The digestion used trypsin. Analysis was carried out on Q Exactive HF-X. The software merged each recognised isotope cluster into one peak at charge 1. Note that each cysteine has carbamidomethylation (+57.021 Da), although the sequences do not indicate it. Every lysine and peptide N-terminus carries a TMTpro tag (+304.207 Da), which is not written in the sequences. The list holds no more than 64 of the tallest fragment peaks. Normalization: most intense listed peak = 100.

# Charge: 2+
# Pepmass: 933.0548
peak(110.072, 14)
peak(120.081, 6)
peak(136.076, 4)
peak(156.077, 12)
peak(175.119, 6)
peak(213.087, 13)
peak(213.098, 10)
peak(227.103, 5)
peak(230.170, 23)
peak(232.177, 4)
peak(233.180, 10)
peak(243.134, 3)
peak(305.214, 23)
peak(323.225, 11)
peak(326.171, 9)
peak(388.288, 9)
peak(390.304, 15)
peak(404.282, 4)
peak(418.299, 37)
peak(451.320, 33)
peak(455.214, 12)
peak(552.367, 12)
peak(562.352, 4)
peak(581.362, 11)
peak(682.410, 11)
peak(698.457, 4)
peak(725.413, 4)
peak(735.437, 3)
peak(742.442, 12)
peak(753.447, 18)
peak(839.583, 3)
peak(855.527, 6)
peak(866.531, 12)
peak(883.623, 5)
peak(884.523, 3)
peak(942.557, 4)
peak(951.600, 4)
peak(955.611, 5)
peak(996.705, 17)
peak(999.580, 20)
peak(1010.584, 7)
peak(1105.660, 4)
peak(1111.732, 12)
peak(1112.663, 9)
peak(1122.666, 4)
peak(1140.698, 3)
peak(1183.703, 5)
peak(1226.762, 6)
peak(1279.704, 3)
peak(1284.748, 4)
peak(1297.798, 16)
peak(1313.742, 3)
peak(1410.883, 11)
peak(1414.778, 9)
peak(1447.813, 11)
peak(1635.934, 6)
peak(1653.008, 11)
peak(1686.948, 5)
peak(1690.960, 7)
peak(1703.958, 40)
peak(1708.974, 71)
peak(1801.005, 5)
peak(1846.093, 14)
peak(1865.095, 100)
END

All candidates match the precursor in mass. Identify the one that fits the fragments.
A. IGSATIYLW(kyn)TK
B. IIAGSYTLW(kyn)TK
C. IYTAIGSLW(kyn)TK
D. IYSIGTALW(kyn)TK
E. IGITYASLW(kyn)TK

Option C, IYTAIGSLW(kyn)TK. Matches (b and y ions) = 10 for A, 9 for B, 17 for C, 11 for D and 10 for E.

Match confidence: 90%
Ion assignments: 1865.095 (prec+) | 418.299 (b1+) | 451.320 (y1+) | 305.214 (tag ion) | 999.580 (y6+) | 753.447 (b4+) | 390.304 (a1+) | 866.531 (b5+) | 742.442 (y3+) | 552.367 (y2+) | 682.410 (b3+) | 581.362 (b2+) | 1447.813 (y10+) | 1112.663 (y7+) | 1010.584 (b7+) | 855.527 (y4+) | 1183.703 (y8+) | 136.076 (imm Y) | 1284.748 (y9+) | 725.413 (y3-NH3+) | 942.557 (y5+) | 1105.660 (b8-H2O+) | 735.437 (b4-H2O+) | 1313.742 (b9+)